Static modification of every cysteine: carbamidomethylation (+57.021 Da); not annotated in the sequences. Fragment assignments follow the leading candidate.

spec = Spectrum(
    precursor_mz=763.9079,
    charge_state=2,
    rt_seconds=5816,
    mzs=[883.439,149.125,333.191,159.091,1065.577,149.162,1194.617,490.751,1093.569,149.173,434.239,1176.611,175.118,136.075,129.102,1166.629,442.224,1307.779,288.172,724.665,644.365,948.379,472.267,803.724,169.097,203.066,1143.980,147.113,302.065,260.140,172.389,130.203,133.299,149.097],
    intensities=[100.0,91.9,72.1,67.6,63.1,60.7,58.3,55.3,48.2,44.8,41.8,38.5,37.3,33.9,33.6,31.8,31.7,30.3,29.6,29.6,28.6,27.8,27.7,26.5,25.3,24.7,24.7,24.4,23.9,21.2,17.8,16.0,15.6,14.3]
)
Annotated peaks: 147.113 -> y1, 333.191 -> y2, 434.239 -> y3, 169.097 -> b2, 472.267 -> b4, 883.439 -> b8, 442.224 -> b8++, 490.751 -> b9++, 1093.569 -> b10, 1194.617 -> b11, 129.102 -> y1-H2O, 1176.611 -> b11-H2O, 288.172 -> a3, 1065.577 -> a10, 1166.629 -> a11, 159.091 -> imm. W
Interpretation: PAFRPEANPLTWK
Reliability: 0.99
PTMs: none; Molecular formula: C72H107N19O18; Error: -1.9 ppm; Matched intensity: 57%; Cleavages seen: 7 of 12; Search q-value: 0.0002; Taxon: Homo sapiens; Measured neutral mass: 1525.801 Da; Peptide ends: one end was not made by the enzyme; Stretches of unproven order: P1-A2, F3-R4, P5-N8

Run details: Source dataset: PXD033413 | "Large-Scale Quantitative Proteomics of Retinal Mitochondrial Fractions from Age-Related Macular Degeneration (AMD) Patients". The analysed material came from Homo sapiens. Experimental condition: material: retinal pigment epithelium, organelle-enriched fraction; clinical group: early AMD (Minnesota Grading System stage 2). The enzyme used for digestion was trypsin. Data acquired on Orbitrap Fusion Lumos.